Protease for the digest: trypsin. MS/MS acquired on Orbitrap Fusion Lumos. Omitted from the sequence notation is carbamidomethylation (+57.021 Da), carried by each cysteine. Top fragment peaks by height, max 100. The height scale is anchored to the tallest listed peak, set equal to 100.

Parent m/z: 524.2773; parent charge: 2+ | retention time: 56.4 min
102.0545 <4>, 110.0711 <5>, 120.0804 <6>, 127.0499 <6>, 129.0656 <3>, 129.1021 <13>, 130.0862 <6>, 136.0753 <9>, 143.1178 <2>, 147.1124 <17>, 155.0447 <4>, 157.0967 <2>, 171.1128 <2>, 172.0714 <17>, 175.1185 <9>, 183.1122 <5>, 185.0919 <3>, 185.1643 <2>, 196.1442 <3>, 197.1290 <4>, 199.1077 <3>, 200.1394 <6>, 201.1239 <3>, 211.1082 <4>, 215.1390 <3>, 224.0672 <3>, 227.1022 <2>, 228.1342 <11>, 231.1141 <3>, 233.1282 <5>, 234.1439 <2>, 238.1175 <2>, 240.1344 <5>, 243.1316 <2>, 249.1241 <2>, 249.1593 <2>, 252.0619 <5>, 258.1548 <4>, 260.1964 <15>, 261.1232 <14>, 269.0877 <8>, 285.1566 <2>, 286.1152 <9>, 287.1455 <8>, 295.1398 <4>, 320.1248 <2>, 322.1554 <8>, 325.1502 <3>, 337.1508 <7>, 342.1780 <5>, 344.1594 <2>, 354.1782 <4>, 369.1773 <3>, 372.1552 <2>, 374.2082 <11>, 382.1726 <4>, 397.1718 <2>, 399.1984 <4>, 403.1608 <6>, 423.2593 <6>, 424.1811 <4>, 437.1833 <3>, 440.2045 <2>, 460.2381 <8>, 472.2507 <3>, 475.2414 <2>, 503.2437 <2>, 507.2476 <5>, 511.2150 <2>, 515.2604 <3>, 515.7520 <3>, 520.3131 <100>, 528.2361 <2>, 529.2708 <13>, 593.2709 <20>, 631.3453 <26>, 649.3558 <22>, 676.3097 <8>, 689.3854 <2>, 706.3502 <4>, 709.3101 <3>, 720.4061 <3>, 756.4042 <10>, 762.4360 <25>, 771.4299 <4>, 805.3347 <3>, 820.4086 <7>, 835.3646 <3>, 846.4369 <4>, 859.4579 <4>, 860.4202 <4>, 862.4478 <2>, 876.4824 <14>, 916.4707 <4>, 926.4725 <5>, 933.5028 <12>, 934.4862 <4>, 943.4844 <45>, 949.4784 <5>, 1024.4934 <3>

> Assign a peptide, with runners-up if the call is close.
1) NGNLEPYLK (99%)

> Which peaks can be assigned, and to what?
y4 (520.3131), y5-H2O (631.3453), y6 (762.4360), y5 (649.3558), b2 (172.0714), y1 (147.1124), y2 (260.1964), y7 (876.4824), PY internal (261.1232), y1-H2O (129.1021), y8 (933.5028), NL internal (228.1342), PYL internal (374.2082), b3 (286.1152), imm(Y) (136.0753), b3-NH3 (269.0877), y1-NH3 (130.0862), y3 (423.2593), NL-CO internal (200.1394), PY-CO internal (233.1282), y7-NH3 (859.4579), imm(E) (102.0545), b4 (399.1984), b2-NH3 (155.0447), b4-NH3 (382.1726), y8-NH3 (916.4707), EP-CO internal (199.1077), LE-CO internal (215.1390), b5 (528.2361), b5-NH3 (511.2150), EP internal (227.1022), GNL internal (285.1566), LE internal (243.1316)

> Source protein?
Protein disulfide-isomerase (g.28161, A0A1B6EMG6, Cuerna arida), residues 344 to 352 (shared; other genes: 1).

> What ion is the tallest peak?
The signal at m/z 520.3131 corresponds to y4, namely the last 4 residues (PYLK), charge 1+.